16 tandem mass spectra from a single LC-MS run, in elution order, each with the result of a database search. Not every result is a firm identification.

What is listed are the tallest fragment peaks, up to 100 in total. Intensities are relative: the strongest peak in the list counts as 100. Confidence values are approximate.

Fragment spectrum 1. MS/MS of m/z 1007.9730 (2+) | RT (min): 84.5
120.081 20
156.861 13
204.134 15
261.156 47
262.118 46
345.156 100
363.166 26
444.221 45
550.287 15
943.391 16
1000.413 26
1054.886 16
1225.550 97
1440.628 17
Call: none found
Measured neutral mass: 2013.931 Da

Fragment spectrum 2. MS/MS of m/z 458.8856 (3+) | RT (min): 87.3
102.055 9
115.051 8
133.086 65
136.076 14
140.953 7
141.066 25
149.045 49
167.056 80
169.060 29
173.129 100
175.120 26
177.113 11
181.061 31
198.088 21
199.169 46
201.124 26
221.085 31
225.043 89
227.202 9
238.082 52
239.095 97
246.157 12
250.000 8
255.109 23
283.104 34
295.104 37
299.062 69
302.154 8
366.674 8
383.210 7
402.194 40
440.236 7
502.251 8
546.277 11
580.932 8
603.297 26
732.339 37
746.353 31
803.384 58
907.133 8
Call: EGGGASLAEYH(cam)AR
Conf.: moderate
Measured neutral mass: 1373.635 Da
Peak assignments: 803.384 [y6], 402.194 [y6(2+)], 732.339 [y5], 283.104 [b4-H2O], 169.060 [b2-H2O], 175.120 [y1], 603.297 [y4], 136.076 [imm Y], 246.157 [y2], 102.055 [a1], 366.674 [y5(2+)], 502.251 [y8(2+)], 302.154 [y4(2+)], 440.236 [y3]

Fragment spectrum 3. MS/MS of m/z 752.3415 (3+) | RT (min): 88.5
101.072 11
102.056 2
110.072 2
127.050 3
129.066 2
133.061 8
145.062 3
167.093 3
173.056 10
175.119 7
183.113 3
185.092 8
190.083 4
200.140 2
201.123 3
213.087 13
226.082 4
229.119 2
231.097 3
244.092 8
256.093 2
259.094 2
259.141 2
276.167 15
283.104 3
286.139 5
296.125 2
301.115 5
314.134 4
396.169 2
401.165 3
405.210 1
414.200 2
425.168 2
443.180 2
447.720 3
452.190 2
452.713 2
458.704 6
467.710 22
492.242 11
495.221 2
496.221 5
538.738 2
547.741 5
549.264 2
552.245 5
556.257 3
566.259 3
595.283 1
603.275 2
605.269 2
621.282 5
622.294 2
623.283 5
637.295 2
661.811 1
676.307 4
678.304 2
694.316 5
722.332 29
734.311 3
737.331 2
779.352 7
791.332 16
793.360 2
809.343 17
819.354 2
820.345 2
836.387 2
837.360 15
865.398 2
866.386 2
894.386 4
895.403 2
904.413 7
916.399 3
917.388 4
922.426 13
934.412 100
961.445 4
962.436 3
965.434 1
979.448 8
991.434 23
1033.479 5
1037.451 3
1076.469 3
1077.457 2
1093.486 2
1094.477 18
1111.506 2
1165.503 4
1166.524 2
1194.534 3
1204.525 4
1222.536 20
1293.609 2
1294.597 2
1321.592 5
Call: EEVH(cam)AADLGDQVPDTESETR
Conf.: moderate
Measured neutral mass: 2254.003 Da
Peak assignments: 934.412 [y8], 722.332 [y6], 467.710 [y8(2+)], 1222.536 [b11], 1094.477 [b10], 809.343 [b7], 791.332 [b7-H2O], 837.360 [y7], 276.167 [y2], 213.087 [internal PD], 922.426 [b8], 101.072 [imm Q], 492.242 [y4], 173.056 [internal GD], 979.448 [b9], 244.092 [internal DQ], 185.092 [internal PD-CO], 175.119 [y1], 904.413 [b8-H2O], 458.704 [y8-H2O(2+)], 694.316 [b6], 286.139 [internal DLG], 1321.592 [b12], 1033.479 [y9], 621.282 [y5], 301.115 [internal GDQ], 623.283 [b5], 547.741 [b10(2+)], 552.245 [b4], 1204.525 [b11-H2O], 676.307 [b6-H2O], 314.134 [internal PDT], 961.445 [b9-H2O], 917.388 [y8-NH3], 1076.469 [b10-H2O], 1194.534 [a11], 401.165 [internal DLGD], 916.399 [y8-H2O], 145.062 [internal GD-CO], 201.123 [internal EV-CO], 231.097 [a2], 229.119 [internal EV], 396.169 [b7-H2O(2+)], 1293.609 [a12], 259.094 [b2], 452.713 [b8-H2O(2+)], 102.056 [a1], 605.269 [b5-H2O], 819.354 [y7-H2O], 538.738 [b10-H2O(2+)], 110.072 [imm H], 259.141 [y2-NH3], 443.180 [internal PDTE], 603.275 [y5-H2O], 452.190 [internal H(cam)AAD], 414.200 [internal LGDQ], 296.125 [internal PDT-H2O], 405.210 [y3], 595.283 [a5]

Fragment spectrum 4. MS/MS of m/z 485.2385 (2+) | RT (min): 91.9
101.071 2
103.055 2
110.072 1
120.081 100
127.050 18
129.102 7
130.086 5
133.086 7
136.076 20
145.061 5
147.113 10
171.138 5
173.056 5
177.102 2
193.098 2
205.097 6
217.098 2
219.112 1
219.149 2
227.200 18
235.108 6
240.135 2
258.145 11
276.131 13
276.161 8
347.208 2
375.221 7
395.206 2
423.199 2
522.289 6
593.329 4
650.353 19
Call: GDFGAFVEK
Conf.: very strong
PTMs: none
Chemical formula: C45H64N10O14
Backbone bonds with an ion: 7 of 8
Measured neutral mass: 968.462 Da
Order not fixed by the main ion series: G1-D2
Peak assignments: 120.081 [imm F], 650.353 [y6], 258.145 [y2-H2O], 147.113 [y1], 276.161 [y2], 129.102 [y1-H2O], 375.221 [y3], 522.289 [y4], 205.097 [internal FG], 130.086 [y1-NH3], 145.061 [a2], 173.056 [b2], 593.329 [y5], 177.102 [internal FG-CO], 219.112 [internal AF]

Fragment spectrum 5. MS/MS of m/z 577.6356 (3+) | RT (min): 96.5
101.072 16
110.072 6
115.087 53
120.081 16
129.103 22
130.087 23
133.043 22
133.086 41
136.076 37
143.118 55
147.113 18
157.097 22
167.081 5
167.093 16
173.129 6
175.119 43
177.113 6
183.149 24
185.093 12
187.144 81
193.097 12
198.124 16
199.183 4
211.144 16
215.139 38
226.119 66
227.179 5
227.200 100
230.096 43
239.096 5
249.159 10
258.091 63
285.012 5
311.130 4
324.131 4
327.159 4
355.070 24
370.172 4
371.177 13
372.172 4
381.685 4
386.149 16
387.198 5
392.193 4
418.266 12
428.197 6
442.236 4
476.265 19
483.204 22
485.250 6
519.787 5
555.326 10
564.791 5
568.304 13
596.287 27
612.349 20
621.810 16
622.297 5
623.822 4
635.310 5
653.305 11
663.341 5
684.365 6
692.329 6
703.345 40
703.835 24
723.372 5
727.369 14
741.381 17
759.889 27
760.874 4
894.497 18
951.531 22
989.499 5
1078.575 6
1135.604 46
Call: IPC(cam)PQPSPIEH(cam)GTIK
Conf.: weak
Runners-up: IPC(cam)PQPSPIE(cam)HGTIK (very weak)
The fragments leave the site open.
Measured neutral mass: 1729.885 Da
Peak assignments for the leading candidate: 1135.604 [y10], 596.287 [b5], 183.149 [a2], 130.087 [y1-NH3], 133.043 [imm C(cam)], 951.531 [y8], 129.103 [y1-H2O], 483.204 [internal PC(cam)PQ], 612.349 [y5], 476.265 [y8(2+)], 147.113 [y1], 741.381 [y6], 386.149 [internal C(cam)PQ], 101.072 [imm Q], 211.144 [b2], 568.304 [y10(2+)], 371.177 [b3], 418.266 [y4], 110.072 [imm H], 519.787 [y9(2+)], 723.372 [y6-H2O], 760.874 [y13(2+)], 623.822 [y11-NH3(2+)]

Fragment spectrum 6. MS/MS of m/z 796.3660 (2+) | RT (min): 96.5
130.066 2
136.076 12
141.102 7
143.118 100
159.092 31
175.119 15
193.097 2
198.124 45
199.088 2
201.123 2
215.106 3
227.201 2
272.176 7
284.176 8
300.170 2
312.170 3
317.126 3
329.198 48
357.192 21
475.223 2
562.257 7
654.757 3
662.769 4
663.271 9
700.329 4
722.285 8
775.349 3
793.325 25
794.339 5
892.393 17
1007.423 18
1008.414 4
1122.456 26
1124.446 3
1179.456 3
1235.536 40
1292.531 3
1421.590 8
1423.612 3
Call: no confident match
Measured neutral mass: 1590.717 Da

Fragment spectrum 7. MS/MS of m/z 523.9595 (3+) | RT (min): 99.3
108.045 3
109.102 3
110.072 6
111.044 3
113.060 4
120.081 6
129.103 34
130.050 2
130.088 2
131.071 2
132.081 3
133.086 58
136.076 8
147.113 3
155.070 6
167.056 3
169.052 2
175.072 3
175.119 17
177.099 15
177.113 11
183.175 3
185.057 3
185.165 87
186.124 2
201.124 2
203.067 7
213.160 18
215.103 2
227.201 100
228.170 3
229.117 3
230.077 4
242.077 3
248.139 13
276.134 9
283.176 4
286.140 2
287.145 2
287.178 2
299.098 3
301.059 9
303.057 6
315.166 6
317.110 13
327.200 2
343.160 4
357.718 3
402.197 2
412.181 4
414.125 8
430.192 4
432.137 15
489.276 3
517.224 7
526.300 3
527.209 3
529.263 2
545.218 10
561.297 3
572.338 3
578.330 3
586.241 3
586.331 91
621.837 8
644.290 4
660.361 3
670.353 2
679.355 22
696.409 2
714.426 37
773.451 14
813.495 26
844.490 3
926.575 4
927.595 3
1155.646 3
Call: LVDSGGDLVKPGGSLR
Conf.: moderate
Measured neutral mass: 1568.857 Da
Peak assignments: 586.331 [y6], 185.165 [a2], 714.426 [y7], 813.495 [y8], 679.355 [y14(2+)], 213.160 [b2], 175.119 [y1], 317.110 [internal DSGG], 621.837 [y13(2+)], 203.067 [internal DS], 315.166 [internal GGSL], 644.290 [b7], 230.077 [internal GGD], 283.176 [internal KPG], 926.575 [y9], 343.160 [internal GGDL], 185.057 [internal DS-H2O], 489.276 [y5], 357.718 [y7(2+)], 228.170 [internal VK], 1155.646 [y12], 175.072 [internal DS-CO], 229.117 [internal DL], 578.330 [y12(2+)], 561.297 [b12-NH3(2+)], 696.409 [y7-H2O], 670.353 [y14-H2O(2+)], 215.103 [internal VD], 529.263 [b6], 201.124 [internal SL], 286.140 [internal GDL]

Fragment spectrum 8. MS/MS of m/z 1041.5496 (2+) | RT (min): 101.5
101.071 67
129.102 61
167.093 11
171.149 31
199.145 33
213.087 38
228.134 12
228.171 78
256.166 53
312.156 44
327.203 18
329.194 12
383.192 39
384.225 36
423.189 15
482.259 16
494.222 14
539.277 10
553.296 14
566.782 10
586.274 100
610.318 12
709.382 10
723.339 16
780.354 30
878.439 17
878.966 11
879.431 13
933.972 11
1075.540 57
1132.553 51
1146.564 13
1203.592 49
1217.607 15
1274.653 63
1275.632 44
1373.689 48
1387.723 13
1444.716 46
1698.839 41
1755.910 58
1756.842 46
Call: VVQPDVAVAAGPVVH(cam)PC(cam)PGR
Conf.: moderate
Measured neutral mass: 2081.085 Da
Peak assignments: 586.274 [y5], 101.071 [imm Q], 1274.653 [y12], 1755.910 [y17], 1075.540 [y9], 1132.553 [y10], 1203.592 [y11], 1373.689 [y13], 1444.716 [y14], 312.156 [internal PDV], 383.192 [internal PDVA], 213.087 [internal PD], 199.145 [b2], 171.149 [a2], 780.354 [y6], 327.203 [b3], 878.439 [y17(2+)], 482.259 [internal PDVAV], 553.296 [internal PDVAVA], 879.431 [y7], 329.194 [y3], 228.134 [internal VQ], 933.972 [y18-NH3(2+)], 709.382 [b7], 566.782 [y10(2+)], 539.277 [b5]

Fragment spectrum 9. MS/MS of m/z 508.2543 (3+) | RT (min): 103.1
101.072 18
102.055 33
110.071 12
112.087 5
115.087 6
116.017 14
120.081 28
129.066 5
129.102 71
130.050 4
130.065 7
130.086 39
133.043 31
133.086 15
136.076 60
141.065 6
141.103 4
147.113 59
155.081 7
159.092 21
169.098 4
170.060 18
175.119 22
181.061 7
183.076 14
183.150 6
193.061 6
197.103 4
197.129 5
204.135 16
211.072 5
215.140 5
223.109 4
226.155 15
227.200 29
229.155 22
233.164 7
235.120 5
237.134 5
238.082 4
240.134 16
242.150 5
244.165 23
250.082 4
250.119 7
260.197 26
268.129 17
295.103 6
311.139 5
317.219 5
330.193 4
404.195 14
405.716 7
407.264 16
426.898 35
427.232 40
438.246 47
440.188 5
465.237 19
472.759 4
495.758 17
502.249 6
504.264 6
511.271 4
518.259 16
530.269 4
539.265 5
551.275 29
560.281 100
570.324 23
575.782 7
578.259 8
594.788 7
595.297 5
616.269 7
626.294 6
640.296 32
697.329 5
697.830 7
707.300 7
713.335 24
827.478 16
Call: EN(deam)GRVPRPPDC(cam)PK
Conf.: moderate
Measured neutral mass: 1521.741 Da
Peak assignments: 560.281 [b10(2+)], 129.102 [y1-H2O], 147.113 [y1], 427.232 [y11(3+)+i], 130.086 [y1-NH3], 426.898 [y11(3+)], 102.055 [a1], 640.296 [b11(2+)], 133.043 [imm C(cam)], 551.275 [b10-H2O(2+)], 713.335 [y6], 244.165 [y2], 465.237 [y12(3+)], 226.155 [y2-H2O], 404.195 [y3], 405.716 [b7(2+)], 616.269 [y5], 502.249 [p-H2O(3+)], 440.188 [b4-H2O], 112.087 [imm R-NH3], 539.265 [b5-H2O]

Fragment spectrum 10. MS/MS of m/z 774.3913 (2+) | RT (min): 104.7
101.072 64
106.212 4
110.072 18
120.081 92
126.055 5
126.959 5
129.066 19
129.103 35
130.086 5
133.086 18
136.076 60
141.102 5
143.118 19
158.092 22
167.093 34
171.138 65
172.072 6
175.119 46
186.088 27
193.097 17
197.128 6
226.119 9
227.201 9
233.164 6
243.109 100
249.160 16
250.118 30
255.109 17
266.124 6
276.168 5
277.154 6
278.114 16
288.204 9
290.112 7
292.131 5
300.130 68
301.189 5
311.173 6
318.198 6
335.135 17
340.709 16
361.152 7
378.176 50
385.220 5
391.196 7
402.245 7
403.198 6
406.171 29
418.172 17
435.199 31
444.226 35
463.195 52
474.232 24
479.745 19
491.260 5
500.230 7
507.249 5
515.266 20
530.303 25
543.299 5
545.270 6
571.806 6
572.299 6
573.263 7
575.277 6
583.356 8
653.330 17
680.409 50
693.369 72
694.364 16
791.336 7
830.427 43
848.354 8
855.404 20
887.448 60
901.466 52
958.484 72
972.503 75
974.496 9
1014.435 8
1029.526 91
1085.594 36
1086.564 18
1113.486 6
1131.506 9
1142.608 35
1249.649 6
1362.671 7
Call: unidentified
Measured neutral mass: 1546.768 Da

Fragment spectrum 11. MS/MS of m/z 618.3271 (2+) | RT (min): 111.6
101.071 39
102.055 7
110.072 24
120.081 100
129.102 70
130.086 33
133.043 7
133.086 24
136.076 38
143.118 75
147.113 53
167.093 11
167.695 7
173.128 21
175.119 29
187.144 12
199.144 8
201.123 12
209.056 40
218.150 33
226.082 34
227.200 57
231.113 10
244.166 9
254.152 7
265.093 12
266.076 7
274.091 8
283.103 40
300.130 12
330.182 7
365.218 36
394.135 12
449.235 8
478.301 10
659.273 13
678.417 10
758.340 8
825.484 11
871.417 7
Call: QD(-h2o)GQFTVLFAK
Conf.: strong
PTMs: dehydration on D2
Chemical formula: C58H86N14O16
Backbone bonds with an ion: 9 of 10
Measured neutral mass: 1234.640 Da
Order not fixed by the main ion series: Q1-D2
Peak assignments: 120.081 [imm F], 129.102 [y1-H2O], 147.113 [y1], 209.056 [b2-NH3], 283.103 [b3], 101.071 [a1], 365.218 [y3], 226.082 [b2], 218.150 [y2], 130.086 [y1-NH3], 659.273 [b6], 201.123 [y2-NH3], 265.093 [b3-H2O], 394.135 [b4-NH3], 825.484 [y7], 678.417 [y6], 478.301 [y4], 758.340 [b7], 266.076 [b3-NH3]

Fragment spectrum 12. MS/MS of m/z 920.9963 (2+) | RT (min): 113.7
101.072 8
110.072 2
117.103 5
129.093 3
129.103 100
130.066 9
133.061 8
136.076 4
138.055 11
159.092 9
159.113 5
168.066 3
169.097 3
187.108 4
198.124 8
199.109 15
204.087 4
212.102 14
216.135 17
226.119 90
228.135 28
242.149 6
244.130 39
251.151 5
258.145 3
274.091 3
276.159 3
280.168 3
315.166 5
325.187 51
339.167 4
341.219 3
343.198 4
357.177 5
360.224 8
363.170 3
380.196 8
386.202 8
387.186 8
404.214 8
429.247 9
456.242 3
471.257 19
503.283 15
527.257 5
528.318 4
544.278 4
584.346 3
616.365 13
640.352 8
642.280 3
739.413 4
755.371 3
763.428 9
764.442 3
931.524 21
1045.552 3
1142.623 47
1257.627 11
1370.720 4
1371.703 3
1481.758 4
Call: (cam)-VSVQLDPNPAFLVQEK
Conf.: moderate
Measured neutral mass: 1839.978 Da
Peak assignments: 129.103 [a1], 226.119 [b2-H2O], 325.187 [b3-H2O], 1142.623 [y10], 244.130 [b2], 228.135 [internal VQ], 931.524 [y8], 471.257 [b4], 216.135 [a2], 503.283 [y4], 212.102 [internal PN], 616.365 [y5], 1257.627 [y11], 763.428 [y6], 429.247 [internal PAFL], 386.202 [y3-H2O], 101.072 [imm Q], 387.186 [y3-NH3], 404.214 [y3], 242.149 [internal QL], 159.113 [internal SV-CO], 527.257 [internal PNPAF], 357.177 [internal QLD], 315.166 [internal SVQ], 187.108 [internal SV], 528.318 [internal PAFLV], 1370.720 [y12], 343.198 [b3], 1481.758 [y13-NH3], 258.145 [y2-H2O], 584.346 [b5], 276.159 [y2], 169.097 [internal PA], 1045.552 [y9], 341.219 [internal VQL]

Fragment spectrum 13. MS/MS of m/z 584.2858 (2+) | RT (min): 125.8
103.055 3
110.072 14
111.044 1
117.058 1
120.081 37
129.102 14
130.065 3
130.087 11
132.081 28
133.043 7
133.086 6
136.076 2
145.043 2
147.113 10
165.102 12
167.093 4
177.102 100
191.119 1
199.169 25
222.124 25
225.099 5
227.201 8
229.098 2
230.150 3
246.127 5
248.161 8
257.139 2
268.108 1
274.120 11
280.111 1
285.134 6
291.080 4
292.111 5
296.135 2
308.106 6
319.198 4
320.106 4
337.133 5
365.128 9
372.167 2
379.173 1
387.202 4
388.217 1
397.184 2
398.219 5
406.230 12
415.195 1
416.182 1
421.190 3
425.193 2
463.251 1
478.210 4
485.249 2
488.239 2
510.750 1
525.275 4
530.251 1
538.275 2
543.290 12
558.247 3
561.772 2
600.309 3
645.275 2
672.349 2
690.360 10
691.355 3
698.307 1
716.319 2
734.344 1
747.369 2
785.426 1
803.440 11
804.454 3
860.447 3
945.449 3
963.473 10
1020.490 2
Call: (cam)-FC(cam)LFHSATK
Conf.: moderate
Measured neutral mass: 1166.557 Da
Peak assignments: 177.102 [a1], 120.081 [imm F], 110.072 [imm H], 129.102 [y1-H2O], 406.230 [y4], 543.290 [y5], 274.120 [internal C(cam)L], 803.440 [y7], 130.087 [y1-NH3], 690.360 [y6], 963.473 [y8], 147.113 [y1], 365.128 [b2], 248.161 [y2], 133.043 [imm C(cam)], 285.134 [internal FH], 246.127 [internal C(cam)L-CO], 337.133 [a2], 225.099 [internal HS], 398.219 [internal LFH], 478.210 [b3], 525.275 [y5-H2O], 319.198 [y3], 421.190 [internal C(cam)LF], 558.247 [internal C(cam)LFH], 230.150 [y2-H2O], 485.249 [internal LFHS], 425.193 [b6(2+)], 397.184 [internal HSAT], 372.167 [internal FHS], 296.135 [internal HSA], 672.349 [y6-H2O], 257.139 [internal FH-CO], 785.426 [y7-H2O], 388.217 [y4-H2O], 416.182 [b6-H2O(2+)]

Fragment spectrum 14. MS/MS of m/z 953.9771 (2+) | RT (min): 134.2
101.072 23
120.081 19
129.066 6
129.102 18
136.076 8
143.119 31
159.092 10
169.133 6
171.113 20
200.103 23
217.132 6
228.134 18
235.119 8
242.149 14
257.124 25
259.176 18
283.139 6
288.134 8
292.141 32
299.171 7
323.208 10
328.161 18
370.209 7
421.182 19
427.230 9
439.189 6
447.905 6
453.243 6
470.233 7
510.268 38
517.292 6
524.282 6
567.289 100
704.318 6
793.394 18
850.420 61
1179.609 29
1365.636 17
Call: LGAQATWTEVPWPH(cam)EK
Conf.: very weak
Runners-up: LGAQATWTEVPWPHE(cam)K (very weak)
The fragments leave the site open.
Measured neutral mass: 1905.940 Da
Peak assignments for the leading candidate: 567.289 [y4], 850.420 [y6], 292.141 [internal PH(cam)], 143.119 [a2], 257.124 [internal GAQ], 200.103 [internal AQ], 101.072 [imm Q], 171.113 [b2], 421.182 [internal PH(cam)E], 129.102 [y1-H2O], 328.161 [internal GAQA], 242.149 [b3], 159.092 [imm W], 288.134 [internal TW], 370.209 [b4], 470.233 [y3], 704.318 [internal PWPH(cam)E], 129.066 [internal GA], 524.282 [b6-H2O]

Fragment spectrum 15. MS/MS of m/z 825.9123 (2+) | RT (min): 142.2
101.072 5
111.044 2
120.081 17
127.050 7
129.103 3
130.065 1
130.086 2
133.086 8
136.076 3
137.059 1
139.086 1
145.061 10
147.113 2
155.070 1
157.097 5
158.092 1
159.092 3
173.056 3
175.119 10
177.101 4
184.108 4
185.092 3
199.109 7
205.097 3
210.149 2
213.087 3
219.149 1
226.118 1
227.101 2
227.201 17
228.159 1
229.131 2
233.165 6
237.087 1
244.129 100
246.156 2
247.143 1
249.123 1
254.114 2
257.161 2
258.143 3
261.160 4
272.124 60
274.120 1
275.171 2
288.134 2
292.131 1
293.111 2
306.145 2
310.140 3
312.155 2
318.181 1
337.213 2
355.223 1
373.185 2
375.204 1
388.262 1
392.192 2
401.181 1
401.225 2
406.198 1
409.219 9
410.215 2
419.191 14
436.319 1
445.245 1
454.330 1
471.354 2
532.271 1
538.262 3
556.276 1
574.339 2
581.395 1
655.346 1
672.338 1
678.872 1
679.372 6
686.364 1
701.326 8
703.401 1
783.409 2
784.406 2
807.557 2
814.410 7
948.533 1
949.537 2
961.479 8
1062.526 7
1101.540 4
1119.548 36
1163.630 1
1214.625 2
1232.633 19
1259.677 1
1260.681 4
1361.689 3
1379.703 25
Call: (cam)-DVFLGTFLYEYAR
Conf.: weak
Runners-up: D(cam)VFLGTFLYEYAR (weak)
The fragments leave the site open.
Measured neutral mass: 1649.810 Da
Peak assignments for the leading candidate: 244.129 [a2], 272.124 [b2], 1119.548 [y9], 1379.703 [y11], 1232.633 [y10], 120.081 [imm F], 419.191 [b3], 175.119 [y1], 145.061 [a1], 409.219 [y3], 701.326 [y5], 961.479 [y7], 814.410 [y6], 1062.526 [y8], 233.165 [internal FL-CO], 1101.540 [y9-H2O], 261.160 [internal FL], 538.262 [y4], 1361.689 [y11-H2O], 173.056 [b1], 136.076 [imm Y], 288.134 [internal GTF-H2O], 246.156 [y2], 1214.625 [y10-H2O], 254.114 [b2-H2O], 392.192 [y3-NH3], 229.131 [y2-NH3], 293.111 [internal YE], 306.145 [internal GTF], 672.338 [b6-H2O], 158.092 [y1-NH3], 532.271 [b4], 401.181 [b3-H2O], 249.123 [internal TF], 247.143 [internal VF], 406.198 [internal LYE], 318.181 [internal FLG], 219.149 [internal VF-CO]

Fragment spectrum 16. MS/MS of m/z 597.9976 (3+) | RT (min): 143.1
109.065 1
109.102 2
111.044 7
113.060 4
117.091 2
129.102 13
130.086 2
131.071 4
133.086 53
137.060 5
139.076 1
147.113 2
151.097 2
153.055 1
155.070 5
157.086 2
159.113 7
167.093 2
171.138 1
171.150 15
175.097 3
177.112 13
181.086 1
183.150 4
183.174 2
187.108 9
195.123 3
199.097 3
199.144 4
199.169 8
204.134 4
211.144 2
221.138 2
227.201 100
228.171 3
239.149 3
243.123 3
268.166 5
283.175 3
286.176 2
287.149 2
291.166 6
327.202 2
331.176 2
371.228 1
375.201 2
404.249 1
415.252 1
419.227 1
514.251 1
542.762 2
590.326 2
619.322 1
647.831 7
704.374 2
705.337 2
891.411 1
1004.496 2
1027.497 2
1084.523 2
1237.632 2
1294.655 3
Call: VVSVLPIGH(cam)QDWLSGK
Conf.: weak
Runners-up: VVSVLPIGHQD(cam)WLSGK (very weak)
The fragments leave the site open.
Measured neutral mass: 1790.971 Da
Peak assignments for the leading candidate: 171.150 [a2], 129.102 [y1-H2O], 187.108 [y2-NH3], 647.831 [y11(2+)], 291.166 [y3], 268.166 [b3-H2O], 199.144 [b2], 204.134 [y2], 1294.655 [y11], 147.113 [y1], 542.762 [y9(2+)], 1084.523 [y9], 130.086 [y1-NH3], 704.374 [y12(2+)], 1027.497 [y8], 590.326 [y5], 286.176 [b3], 404.249 [y4], 514.251 [y8(2+)]

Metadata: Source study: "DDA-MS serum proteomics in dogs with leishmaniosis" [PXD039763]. Sample species: Canis lupus familiaris. Serum from healthy and Leishmania-infected dogs was pooled and processed by enrichment and fractionation to build a DDA spectral library for later SWATH-MS. Conditions of this sample: material: serum; extract: SCX elution 100 mM NH4HCO3. Proteolytic enzyme: trypsin. The mass spectrometer was Q Exactive.